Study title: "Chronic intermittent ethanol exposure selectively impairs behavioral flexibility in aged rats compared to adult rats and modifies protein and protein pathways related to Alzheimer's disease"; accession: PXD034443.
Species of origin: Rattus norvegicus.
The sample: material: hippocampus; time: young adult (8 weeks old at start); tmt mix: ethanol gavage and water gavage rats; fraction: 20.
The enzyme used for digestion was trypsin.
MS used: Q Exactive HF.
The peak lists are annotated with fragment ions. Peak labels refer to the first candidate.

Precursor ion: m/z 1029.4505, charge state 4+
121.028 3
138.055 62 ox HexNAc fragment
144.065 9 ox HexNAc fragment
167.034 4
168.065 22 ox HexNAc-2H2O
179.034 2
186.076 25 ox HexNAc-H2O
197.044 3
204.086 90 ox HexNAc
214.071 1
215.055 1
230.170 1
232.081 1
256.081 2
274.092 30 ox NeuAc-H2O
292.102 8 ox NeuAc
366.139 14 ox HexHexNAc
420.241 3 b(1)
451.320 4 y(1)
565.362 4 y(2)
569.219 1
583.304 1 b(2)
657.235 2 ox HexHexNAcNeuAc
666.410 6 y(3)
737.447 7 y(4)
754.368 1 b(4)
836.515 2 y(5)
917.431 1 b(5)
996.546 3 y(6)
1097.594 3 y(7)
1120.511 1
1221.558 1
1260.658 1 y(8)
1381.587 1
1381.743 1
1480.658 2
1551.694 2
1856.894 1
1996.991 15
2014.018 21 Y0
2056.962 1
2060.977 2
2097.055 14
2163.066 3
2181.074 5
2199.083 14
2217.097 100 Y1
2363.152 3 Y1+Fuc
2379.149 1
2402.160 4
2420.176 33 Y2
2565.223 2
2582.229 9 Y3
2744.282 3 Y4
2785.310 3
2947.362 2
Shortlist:
* (tmtpro)-DYGN(HexNAc5Hex4Fuc1NeuAc1)YTC(cam)VATNK(tmtpro) (fairly confident)
PTMs: a TMTpro tag on the N-terminus, an N-glycan of composition HexNAc5Hex4Fuc1NeuAc1 on N4, carbamidomethylation on C7 and a TMTpro tag on K12; Matched intensity: 83%; Observed mass: 4113.773 Da; Residues the ladder does not order: G3-N4